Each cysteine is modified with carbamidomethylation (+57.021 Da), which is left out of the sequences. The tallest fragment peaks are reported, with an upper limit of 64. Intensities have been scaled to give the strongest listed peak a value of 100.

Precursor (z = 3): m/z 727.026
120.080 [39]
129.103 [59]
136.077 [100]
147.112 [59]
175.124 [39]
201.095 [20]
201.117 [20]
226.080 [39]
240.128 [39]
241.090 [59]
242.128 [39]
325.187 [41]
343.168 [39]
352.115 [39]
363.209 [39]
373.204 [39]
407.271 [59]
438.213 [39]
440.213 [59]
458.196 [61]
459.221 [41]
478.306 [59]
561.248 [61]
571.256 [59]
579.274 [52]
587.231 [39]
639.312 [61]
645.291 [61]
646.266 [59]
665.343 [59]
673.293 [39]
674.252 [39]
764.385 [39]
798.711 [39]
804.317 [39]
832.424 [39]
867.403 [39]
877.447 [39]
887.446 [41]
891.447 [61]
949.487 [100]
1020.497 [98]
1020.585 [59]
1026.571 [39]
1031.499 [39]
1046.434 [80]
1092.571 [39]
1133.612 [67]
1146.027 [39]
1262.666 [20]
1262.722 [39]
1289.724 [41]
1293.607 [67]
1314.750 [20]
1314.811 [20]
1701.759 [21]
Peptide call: STAISM[+15.9949]FYELAENDLAFIK, strong, 90%
Mods: oxidation on M6
Formula: C99H151N21O32S
Theoretical neutral mass: 2178.0555 Da
Share of listed intensity explained: 26%
Bond coverage: 7 of 18
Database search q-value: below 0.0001
Order taken from the database: S1-I4, S5-Y8, L10-A11, E12-L15, F17-I18
Identified fragments:
* 120.080 = F immonium
* 129.103 = y1-H2O
* 136.077 = Y immonium
* 147.112 = y1
* 373.204 = b4
* 407.271 = y3
* 478.306 = y4
* 949.487 = y8
* 1046.434 = b9
* 1133.612 = y10
* 1262.666 = y11
* 1701.759 = b15

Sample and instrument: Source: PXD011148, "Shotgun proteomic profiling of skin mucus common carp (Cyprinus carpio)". Sample organism: Cyprinus carpio. Digestion enzyme: trypsin. MS instrument: TripleTOF 5600.